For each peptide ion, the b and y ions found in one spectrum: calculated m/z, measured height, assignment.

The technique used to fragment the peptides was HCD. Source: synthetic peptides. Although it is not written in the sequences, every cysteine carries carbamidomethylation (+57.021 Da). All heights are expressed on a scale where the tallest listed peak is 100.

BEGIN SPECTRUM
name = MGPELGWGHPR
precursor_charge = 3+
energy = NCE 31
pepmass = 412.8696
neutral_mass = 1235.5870
peak_mz    Abund      label
175.119    13         y(1)
189.069    12         b(2)
205.119    8          y(3)++
233.630    5          y(4)++
272.172    82         y(2)
286.122    3          b(3)
326.669    9          y(5)++
355.180    21         y(6)++
409.231    18         y(3)
411.722    18         y(7)++
415.165    2          b(4)
466.252    75         y(4)
476.243    7          y(8)++
524.770    11         y(9)++
553.281    8          y(10)++
652.331    31         y(5)
709.353    100        y(6)
822.437    41         y(7)
951.480    19         y(8)
END SPECTRUM

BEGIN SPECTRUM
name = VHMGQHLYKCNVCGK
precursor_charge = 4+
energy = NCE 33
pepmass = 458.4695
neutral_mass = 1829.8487
peak_mz    Abund      label
147.113    21         y(1)
204.134    37         y(2)
232.120    2          y(4)++
237.135    90         b(2)
289.139    2          y(7)+++
345.661    20         b(6)++
364.165    100        y(3)
368.175    16         b(3)
369.157    5          y(6)++
381.188    1          y(9)+++
402.203    13         b(7)++
418.867    4          b(10)+++
425.197    7          b(4)
426.874    23         y(10)+++
433.205    28         y(7)++
456.882    4          b(11)+++
463.233    39         y(4)
483.734    6          b(8)++
488.568    13         y(12)+++
514.736    51         y(8)++
532.248    53         y(13)+++
547.782    3          b(9)++
553.255    18         b(5)
571.278    37         y(9)++
577.276    27         y(5)
577.934    39         y(14)+++
627.797    11         b(10)++
639.808    29         y(10)++
684.819    9          b(11)++
690.314    12         b(6)
703.837    2          y(11)++
732.348    38         y(12)++
734.353    3          b(12)++
737.307    55         y(6)
797.868    11         y(13)++
803.398    4          b(7)
865.402    25         y(7)
866.397    7          y(14)++
966.461    5          b(8)
1028.465   18         y(8)
1141.549   5          y(9)
END SPECTRUM

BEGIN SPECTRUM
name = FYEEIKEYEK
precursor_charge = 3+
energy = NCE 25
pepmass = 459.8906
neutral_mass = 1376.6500
peak_mz    Abund      label
147.113    6          y(1)
276.155    1          y(2)
311.139    8          b(2)
348.682    2          y(5)++
405.224    12         y(6)++
439.219    3          y(3)
440.182    2          b(3)
469.745    4          y(7)++
534.266    62         y(8)++
568.261    7          y(4)
569.224    2          b(4)
615.798    100        y(9)++
696.356    6          y(5)
809.440    4          y(6)
938.483    5          y(7)
END SPECTRUM

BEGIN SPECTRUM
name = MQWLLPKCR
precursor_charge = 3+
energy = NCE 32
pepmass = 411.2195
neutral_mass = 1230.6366
peak_mz    Abund      label
175.119    12         y(1)
260.106    11         b(2)
280.652    26         y(4)++
335.150    7          y(2)
337.194    10         y(5)++
393.736    2          y(6)++
446.186    5          b(3)
463.245    11         y(3)
486.776    5          y(7)++
559.270    1          b(4)
560.297    100        y(4)
673.381    31         y(5)
786.465    20         y(6)
END SPECTRUM

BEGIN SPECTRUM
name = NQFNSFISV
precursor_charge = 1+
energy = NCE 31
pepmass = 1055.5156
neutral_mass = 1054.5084
peak_mz    Abund      label
205.118    4          y(2)
243.109    100        b(2)
318.202    2          y(3)
390.177    60         b(3)
504.220    15         b(4)
591.252    24         b(5)
738.321    13         b(6)
851.405    5          b(7)
END SPECTRUM

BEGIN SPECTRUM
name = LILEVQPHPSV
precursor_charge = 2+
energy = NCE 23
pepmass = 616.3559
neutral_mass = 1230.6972
peak_mz    Abund      label
227.175    51         b(2)
302.171    7          y(3)
340.259    11         b(3)
382.208    1          y(7)++
439.230    4          y(4)
469.302    15         b(4)
503.272    31         y(9)++
536.283    32         y(5)
559.814    5          y(10)++
568.370    9          b(5)
664.341    20         y(6)
696.429    9          b(6)
763.410    32         y(7)
892.452    34         y(8)
930.541    3          b(8)
1005.536   100        y(9)
1118.620   2          y(10)
END SPECTRUM

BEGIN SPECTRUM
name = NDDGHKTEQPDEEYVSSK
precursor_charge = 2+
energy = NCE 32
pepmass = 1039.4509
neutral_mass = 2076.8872
peak_mz    Abund      label
147.113    23         y(1)
234.145    29         y(2)
321.177    100        y(3)
420.245    39         y(4)
539.184    55         b(5)
583.309    44         y(5)
667.279    73         b(6)
683.779    28         b(12)++
748.300    80         b(13)++
829.832    34         b(14)++
841.394    33         y(7)
867.402    33         y(15)++
924.916    23         y(16)++
1025.428   54         b(9)
1053.474   86         y(9)
1411.622   31         y(12)
1539.717   40         y(13)
1658.656   24         b(14)
END SPECTRUM